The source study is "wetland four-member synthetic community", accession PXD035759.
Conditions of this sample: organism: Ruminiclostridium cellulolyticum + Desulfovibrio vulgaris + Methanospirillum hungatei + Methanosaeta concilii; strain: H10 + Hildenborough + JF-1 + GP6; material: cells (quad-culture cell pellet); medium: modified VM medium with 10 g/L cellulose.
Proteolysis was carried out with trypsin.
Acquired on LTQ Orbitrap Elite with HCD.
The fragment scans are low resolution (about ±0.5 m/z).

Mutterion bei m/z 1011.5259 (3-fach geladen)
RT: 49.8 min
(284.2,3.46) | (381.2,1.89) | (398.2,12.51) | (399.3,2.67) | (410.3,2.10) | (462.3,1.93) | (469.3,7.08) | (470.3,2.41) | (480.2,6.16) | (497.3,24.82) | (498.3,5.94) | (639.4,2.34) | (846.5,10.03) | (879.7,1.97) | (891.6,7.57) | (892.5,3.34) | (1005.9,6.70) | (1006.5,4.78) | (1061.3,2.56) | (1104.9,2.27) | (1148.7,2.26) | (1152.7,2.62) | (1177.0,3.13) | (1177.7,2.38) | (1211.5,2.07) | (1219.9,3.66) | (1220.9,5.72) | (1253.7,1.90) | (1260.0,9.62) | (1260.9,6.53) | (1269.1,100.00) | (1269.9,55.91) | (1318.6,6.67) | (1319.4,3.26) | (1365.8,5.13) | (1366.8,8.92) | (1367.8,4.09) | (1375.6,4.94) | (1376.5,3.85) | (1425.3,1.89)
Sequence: SPVNVPSGSSGPVTLATDLTNGNHTIELVR, 0.90
Precursor error: -0.5 ppm; Intensity explained: 63%; Backbone bonds with an ion: 9 of 29; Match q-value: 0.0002; Protein: cellulase (Ccel_2162, B8I471); Species: Ruminiclostridium cellulolyticum; Order not shown by the fragments: S1-V3, P6-S7, G8-S9, G11-D18, N21-R30
Fragment ions: y10 1152.7 | y11 1253.7 | y12 1366.8 | y20^2+ 1061.3 | y21^2+ 1104.9 | y23^2+ 1177.0 | y25^2+ 1269.1 | y25^3+ 846.5 | y26^2+ 1318.6 | y27^2+ 1375.6 | b3 284.2 | b4 398.2 | b5 497.3 | b5-NH3 480.2 | a5 469.3 | y25-H2O^2+ or y25-NH3^2+ 1260.0 | precursor-H2O^3+ 1005.9 | b4 isotope 399.3 | y12 isotope 1367.8